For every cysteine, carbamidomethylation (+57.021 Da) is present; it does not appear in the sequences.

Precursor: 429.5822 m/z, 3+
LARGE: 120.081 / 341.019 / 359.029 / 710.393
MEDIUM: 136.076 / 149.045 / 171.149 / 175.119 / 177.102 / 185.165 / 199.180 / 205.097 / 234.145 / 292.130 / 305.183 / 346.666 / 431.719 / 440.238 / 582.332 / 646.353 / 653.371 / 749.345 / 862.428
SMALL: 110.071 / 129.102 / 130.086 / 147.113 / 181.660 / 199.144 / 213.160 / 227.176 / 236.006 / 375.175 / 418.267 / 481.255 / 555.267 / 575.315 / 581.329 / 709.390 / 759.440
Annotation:
  175.119 y1 +R
  440.238 y3 +HQ
  555.267 y4 +D
  346.666 y5^2 +H
  749.345 y6 +G
  375.175 y6^2
  862.428 y7 +L
  431.719 y7^2
  481.255 y8^2 +V
  227.176 b2 +LI
  199.180 a2
  110.071 Imm-H
Assignment: LIVVLGHDHQR
Confidence in the match: 0.99
Modifications: none
Calculated mass: 1285.7255 Da
Matched intensity: 21%
Backbone bonds with an ion: 8 of 10
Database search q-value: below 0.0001
Source protein: Bifunctional protein GlmU (glmU, P9WMN3)
Stretches of unproven order: H9-Q10
Looks chimeric with: FGAYIASK (2+), giving y1 147.113, b2 205.097, y2 234.145, y3 305.183, y4 418.267, y5 581.329, y7 709.390

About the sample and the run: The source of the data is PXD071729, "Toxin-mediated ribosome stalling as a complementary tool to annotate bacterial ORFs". Material from Mycobacterium tuberculosis H37Rv was analysed. Cultures induced with anhydrotetracycline 36 h, labelled with azidohomoalanine 12 h; newly synthesized proteins captured on alkyne click-chemistry resin, on-column trypsin digestion; label-free LC-MS/MS on Orbitrap Eclipse. Digested with trypsin. Instrument = Orbitrap Eclipse.